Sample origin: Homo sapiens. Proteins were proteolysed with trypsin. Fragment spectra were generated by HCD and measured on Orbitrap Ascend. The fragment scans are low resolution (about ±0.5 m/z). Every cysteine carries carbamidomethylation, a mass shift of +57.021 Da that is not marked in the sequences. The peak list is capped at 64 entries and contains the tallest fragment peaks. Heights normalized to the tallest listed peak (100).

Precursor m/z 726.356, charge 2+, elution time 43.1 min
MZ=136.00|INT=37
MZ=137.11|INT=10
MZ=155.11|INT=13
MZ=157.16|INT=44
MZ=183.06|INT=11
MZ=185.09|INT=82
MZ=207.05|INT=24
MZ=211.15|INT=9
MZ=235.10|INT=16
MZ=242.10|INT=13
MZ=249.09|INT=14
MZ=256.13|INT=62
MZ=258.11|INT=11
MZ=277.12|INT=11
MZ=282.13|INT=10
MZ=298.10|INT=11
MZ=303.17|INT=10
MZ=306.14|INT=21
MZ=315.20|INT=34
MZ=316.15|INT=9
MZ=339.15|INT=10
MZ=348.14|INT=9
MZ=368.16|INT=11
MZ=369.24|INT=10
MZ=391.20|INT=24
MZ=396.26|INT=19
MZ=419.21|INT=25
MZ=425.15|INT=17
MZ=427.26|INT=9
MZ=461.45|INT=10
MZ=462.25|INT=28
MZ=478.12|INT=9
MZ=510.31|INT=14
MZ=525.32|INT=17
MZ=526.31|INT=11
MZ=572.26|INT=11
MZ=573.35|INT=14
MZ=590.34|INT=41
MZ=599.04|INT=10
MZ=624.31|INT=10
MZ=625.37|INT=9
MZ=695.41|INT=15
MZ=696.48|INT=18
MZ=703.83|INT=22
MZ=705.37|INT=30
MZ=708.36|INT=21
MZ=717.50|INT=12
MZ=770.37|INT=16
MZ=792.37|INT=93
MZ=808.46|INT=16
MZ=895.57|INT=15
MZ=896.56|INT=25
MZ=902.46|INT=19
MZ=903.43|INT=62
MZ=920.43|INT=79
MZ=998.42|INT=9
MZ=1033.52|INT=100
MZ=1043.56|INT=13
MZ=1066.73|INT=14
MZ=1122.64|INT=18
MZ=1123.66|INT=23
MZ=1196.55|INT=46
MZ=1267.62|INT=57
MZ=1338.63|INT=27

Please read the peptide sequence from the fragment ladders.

Neutral precursor mass: 1450.697 Da, from m/z 726.356 at charge 2+.

y ladder, read from the C-terminal end, beginning with water plus a proton (19.018):
y? 155.11: +136.09 = an unassigned stretch
y? 315.20: +160.09 = C(+57.02)
y? 462.25: +147.05 = F
y? 590.34: +128.09 = K/Q
y? 705.37: +115.03 = D
y? 792.37: +87.00 = S
y? 920.43: +128.06 = K/Q
y? 1033.52: +113.09 = L/I
y? 1196.55: +163.03 = Y
y? 1267.62: +71.07 = A
y? 1338.63: +71.01 = A
Intact peptide (MH+) less the final y ion: 113.07 = L/I

b series (read from the N-terminus; start 1.007, a proton):
b2 185.09: +184.08 = possibly A + L/I, or P + S
b3 256.13: +71.04 = A
b4 419.21: +163.08 = Y

These steps get as far as LAAYL(K/Q)SD(K/Q)FC<gap 136.09>, leaving the gaps open. L is written for L/I.

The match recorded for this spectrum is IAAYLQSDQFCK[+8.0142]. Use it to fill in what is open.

K[+8.0142] weighs 136.109, for the gap of 136.09.
Calculated mass 1450.701 Da; observed 1450.697 Da.

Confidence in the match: 99%
Fragment matches:
155.11,y1
315.20,y2
462.25,y3
590.34,y4
705.37,y5
792.37,y6
920.43,y7
1033.52,y8
1196.55,y9
599.04,y9 2+
1267.62,y10
1338.63,y11
185.09,b2
256.13,b3
419.21,b4
572.26,y4-H2O
573.35,y4-NH3
902.46,y7-H2O
903.43,y7-NH3
157.16,a2
391.20,a4
717.50,p-H2O 2+
136.00,imm. Y